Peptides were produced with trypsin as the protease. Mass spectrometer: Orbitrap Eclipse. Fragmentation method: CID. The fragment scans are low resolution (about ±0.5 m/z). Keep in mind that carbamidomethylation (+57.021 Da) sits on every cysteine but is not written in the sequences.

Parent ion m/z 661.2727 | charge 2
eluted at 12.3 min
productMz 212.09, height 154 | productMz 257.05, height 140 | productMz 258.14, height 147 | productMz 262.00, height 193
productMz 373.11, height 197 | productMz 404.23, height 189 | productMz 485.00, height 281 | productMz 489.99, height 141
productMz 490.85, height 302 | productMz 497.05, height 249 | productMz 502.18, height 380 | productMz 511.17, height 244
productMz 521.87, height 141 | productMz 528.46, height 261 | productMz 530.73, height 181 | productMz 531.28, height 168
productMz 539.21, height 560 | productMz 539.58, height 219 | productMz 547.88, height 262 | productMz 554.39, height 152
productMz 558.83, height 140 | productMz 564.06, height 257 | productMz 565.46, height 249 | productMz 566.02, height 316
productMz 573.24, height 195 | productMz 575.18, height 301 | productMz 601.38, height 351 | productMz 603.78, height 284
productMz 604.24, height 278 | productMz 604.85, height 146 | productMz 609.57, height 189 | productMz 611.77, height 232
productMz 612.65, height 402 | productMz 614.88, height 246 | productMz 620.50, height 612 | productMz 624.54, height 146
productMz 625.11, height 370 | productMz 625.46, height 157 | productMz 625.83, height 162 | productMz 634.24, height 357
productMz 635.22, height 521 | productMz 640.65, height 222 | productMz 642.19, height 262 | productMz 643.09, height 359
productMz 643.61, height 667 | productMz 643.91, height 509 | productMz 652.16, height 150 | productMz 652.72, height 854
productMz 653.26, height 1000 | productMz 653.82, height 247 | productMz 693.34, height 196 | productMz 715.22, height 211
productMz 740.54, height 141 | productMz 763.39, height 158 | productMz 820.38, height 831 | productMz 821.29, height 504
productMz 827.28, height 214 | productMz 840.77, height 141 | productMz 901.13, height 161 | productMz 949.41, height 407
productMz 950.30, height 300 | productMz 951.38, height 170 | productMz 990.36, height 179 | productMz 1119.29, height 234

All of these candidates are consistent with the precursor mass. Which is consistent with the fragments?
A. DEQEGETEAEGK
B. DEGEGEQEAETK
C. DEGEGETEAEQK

Final answer: A, DEQEGETEAEGK. Matched b and y fragment ions: 10 for A, 3 for B and 5 for C.

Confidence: 99%
Annotated peaks: 373.11 is b3 | 404.23 is y4 | 502.18 is b4 | 531.28 is a5 | 539.21 is y10^2 | 603.78 is y11^2 | 634.24 is y6 | 652.16 is precursor-H2O^2 | 763.39 is y7 | 820.38 is y8 | 821.29 is y8 13C | 949.41 is y9 | 950.30 is y9 13C